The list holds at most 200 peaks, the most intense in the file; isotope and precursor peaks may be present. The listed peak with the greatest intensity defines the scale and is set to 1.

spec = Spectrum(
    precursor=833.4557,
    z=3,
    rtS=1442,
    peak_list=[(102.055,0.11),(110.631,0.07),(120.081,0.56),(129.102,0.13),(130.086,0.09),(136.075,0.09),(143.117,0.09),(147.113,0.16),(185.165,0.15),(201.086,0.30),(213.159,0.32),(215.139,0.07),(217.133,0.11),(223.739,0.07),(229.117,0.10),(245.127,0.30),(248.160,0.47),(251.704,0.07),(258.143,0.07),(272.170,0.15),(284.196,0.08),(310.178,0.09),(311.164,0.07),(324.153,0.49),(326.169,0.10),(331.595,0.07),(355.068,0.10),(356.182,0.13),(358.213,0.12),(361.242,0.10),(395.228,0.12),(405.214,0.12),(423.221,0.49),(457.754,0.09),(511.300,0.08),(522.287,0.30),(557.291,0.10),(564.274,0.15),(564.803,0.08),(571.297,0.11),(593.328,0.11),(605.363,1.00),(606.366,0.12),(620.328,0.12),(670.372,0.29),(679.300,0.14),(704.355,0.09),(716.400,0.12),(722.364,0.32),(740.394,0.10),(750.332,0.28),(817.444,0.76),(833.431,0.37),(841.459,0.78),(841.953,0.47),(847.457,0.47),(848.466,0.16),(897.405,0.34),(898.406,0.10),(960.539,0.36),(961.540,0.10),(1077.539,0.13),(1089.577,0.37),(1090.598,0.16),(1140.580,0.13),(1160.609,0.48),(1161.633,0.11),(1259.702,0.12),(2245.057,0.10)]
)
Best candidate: VLAESGLFPPEVVAEINQPFLTK
Estimated probability: 99%
PTMs: none
Formula: C117H184N26O34
Bonds covered: 15 of 22
Protein: Uncharacterized protein (DDB_G0280801, Q54UV0)
Order not fixed by the main ion series: V1-L2, E4-G6, P9-E11, N17-Q18, P19-F20
Fragment assignments: {"147.113": "y1", "248.160": "y2", "361.242": "y3", "605.363": "y5", "847.457": "y7", "960.539": "y8", "1089.577": "y9", "1160.609": "y10", "1259.702": "y11", "841.459": "y15++", "213.159": "b2", "284.196": "b3", "557.291": "b6", "670.372": "b7", "817.444": "b8", "1140.580": "b11", "129.102": "y1-H2O", "130.086": "y1-NH3", "716.400": "y6-NH3", "358.213": "y6-H2O++", "395.228": "b4-H2O", "185.165": "a2", "201.086": "internal AE", "215.139": "internal LT", "217.133": "internal FP-CO", "229.117": "internal EV", "245.127": "internal FP", "258.143": "internal SGL", "324.153": "internal PPE", "326.169": "internal PEV", "405.214": "internal SGLF", "423.221": "internal PPEV", "522.287": "internal PPEVV", "593.328": "internal PPEVVA", "102.055": "immonium E", "120.081": "immonium F", "606.366": "y5 13C", "848.466": "y7 13C", "961.540": "y8 13C"}

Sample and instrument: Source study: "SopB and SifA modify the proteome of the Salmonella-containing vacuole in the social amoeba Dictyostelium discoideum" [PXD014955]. The study's record names Dictyostelium discoideum and Salmonella enterica subsp. enterica serovar Typhimurium str. 14028S. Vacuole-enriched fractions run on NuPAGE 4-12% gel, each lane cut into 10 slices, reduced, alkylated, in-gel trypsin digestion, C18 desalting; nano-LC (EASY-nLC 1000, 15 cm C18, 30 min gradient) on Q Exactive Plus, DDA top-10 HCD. Sample details: fraction: gel slice 3. Proteins were cut into peptides with trypsin. Dissociation method: HCD.